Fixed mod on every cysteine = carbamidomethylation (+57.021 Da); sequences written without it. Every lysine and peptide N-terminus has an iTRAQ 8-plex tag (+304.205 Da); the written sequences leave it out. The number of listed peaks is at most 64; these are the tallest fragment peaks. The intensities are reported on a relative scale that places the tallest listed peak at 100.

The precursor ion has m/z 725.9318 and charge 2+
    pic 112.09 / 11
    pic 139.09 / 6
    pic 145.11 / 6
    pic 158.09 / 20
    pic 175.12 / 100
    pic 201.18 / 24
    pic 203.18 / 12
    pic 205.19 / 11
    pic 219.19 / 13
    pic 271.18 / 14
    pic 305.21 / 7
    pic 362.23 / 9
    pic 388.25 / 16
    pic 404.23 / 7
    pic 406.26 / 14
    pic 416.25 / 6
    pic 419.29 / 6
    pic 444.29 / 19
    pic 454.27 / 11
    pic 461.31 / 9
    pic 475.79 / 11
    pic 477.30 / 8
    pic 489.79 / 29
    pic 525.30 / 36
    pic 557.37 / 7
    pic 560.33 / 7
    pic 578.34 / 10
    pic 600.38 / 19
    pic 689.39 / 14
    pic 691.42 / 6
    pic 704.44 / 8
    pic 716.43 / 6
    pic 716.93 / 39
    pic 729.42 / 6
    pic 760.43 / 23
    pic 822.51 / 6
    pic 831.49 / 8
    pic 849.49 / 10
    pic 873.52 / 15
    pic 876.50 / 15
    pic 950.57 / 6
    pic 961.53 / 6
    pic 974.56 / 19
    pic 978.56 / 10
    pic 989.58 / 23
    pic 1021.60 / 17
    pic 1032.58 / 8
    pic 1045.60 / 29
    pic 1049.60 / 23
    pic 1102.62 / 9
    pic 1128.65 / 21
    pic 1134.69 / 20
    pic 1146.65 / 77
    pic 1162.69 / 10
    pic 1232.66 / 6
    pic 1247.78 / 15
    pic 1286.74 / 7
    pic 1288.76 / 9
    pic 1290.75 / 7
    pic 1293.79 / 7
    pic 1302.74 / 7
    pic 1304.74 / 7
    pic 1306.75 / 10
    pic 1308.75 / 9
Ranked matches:
#1 TATLASVVASAR (confidence 99%)
Formula: C55[13C]7H111N18[15N]O20 | Theoretical neutral mass: 1449.8458 Da | Error: +2.2 ppm | Backbone bonds with an ion: 8 of 11 | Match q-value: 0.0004 | Organism: Phaeodactylum tricornutum | Neutral mass: 1449.849 Da
Matched peaks:
112.09 → R-NH3 immonium
158.09 → y1-NH3
175.12 → y1
305.21 → intact tag
404.23 → y4
406.26 → b1
477.30 → b2
560.33 → b3-H2O
578.34 → b3
689.39 → y7
691.42 → b4
716.93 → parent-H2O^2
760.43 → y8
831.49 → b6-H2O
849.49 → b6
873.52 → y9
974.56 → y10
1045.60 → y11

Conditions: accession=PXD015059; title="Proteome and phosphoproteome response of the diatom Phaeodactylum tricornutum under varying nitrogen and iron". Organism(s): Phaeodactylum tricornutum. Sample details: material: cells. Digestion was done with trypsin. Spectra from LTQ Orbitrap Velos.